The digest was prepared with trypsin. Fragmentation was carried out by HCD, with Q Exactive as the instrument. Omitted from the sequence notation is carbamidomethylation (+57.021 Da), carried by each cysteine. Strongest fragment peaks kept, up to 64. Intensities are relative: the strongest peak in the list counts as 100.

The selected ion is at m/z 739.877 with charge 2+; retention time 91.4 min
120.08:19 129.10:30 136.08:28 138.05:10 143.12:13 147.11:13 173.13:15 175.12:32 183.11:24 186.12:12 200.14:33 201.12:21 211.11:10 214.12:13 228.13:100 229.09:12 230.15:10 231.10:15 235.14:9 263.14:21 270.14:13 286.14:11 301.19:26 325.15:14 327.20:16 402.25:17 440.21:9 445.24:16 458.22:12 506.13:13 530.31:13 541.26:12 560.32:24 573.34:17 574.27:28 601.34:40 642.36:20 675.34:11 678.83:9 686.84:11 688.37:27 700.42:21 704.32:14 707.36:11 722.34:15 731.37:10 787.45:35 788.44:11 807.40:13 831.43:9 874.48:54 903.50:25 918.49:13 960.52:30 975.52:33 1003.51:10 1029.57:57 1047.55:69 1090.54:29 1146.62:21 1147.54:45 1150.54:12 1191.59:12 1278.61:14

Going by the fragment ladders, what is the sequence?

Converting the precursor at m/z 739.877 (2+) to neutral mass gives 1477.739 Da.

y-ion ladder, read starting at the C-terminus, from H2O plus a proton (19.018):
y1 175.12: +156.10 = R
y3 402.25: +227.13 = a gap that fits A + R, or L/I + N, or Q + V (order open)
y4 530.31: +128.06 = Q
y5 601.34: +71.03 = A
y6 700.42: +99.08 = V
y7 787.45: +87.03 = S
y8 874.48: +87.03 = S
y9 975.52: +101.04 = T
y10 1090.54: +115.02 = D
y11 1191.59: +101.05 = T
y12 1278.61: +87.02 = S
MH+ exceeds the last y ion by 200.14, corresponding to a stretch that the mass alone does not identify

Putting the steps together: {200.14}STDTSSVAQ{227.13}R. This is not a full sequence.

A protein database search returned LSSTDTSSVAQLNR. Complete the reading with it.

200.14 = LS (calculated 200.116)
227.13 = LN (calculated 227.127)
The peptide's calculated mass is 1477.737 Da.

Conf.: almost certain
Annotation: 173.13: a(2); 175.12: y(1); 183.11: b(2)-H2O; 201.12: b(2); 270.14: b(3)-H2O; 402.25: y(3); 530.31: y(4); 601.34: y(5); 700.42: y(6); 731.37: precursor-NH3^2; 787.45: y(7); 874.48: y(8); 975.52: y(9); 1090.54: y(10); 1191.59: y(11); 1278.61: y(12)